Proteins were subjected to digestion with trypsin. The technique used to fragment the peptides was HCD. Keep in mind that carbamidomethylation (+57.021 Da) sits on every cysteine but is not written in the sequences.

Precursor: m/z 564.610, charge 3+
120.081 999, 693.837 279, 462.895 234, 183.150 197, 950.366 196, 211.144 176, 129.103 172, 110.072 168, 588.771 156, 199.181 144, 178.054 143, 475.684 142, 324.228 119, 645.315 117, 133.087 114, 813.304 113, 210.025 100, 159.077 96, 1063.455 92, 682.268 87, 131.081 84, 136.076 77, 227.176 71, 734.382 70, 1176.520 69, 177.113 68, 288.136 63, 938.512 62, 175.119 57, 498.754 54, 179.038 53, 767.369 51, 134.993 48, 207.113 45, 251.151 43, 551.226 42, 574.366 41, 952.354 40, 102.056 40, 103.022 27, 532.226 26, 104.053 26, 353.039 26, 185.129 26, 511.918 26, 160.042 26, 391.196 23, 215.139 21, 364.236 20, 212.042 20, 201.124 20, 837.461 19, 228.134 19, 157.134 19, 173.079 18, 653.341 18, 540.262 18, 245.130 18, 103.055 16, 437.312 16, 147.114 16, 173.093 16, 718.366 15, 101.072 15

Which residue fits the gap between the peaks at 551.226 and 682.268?
Spacing 131.042 -> methionine (M), residue mass 131.040.

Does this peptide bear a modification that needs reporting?
The answer is no.

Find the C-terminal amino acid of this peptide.
Arginine, i.e. R.

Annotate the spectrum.
102.06 is immonium E; 104.05 is immonium M; 110.07 is immonium H; 120.08 is immonium F; 131.08 is a2; 159.08 is b2; 175.12 is y1; 183.15 is int. PI-CO; 199.18 is int. IL-CO; 211.14 is int. PI; 227.18 is int. IL; 245.13 is int. FP; 251.15 is int. LH; 288.14 is b3-H2O; 324.23 is int. PIL; 364.24 is int. LLH; 391.20 is y3; 437.31 is int. PILL; 462.90 is y11+++; 475.68 is y7++; 511.92 is y12+++; 532.23 is y8++; 551.23 is y4; 588.77 is y9++; 645.32 is y10++; 682.27 is y5; 693.84 is y11++; 767.37 is y12++; 813.30 is y6; 950.37 is y7; 1063.46 is y8; 1176.52 is y9

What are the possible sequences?
1. ASFPILLHMMCSER: 99%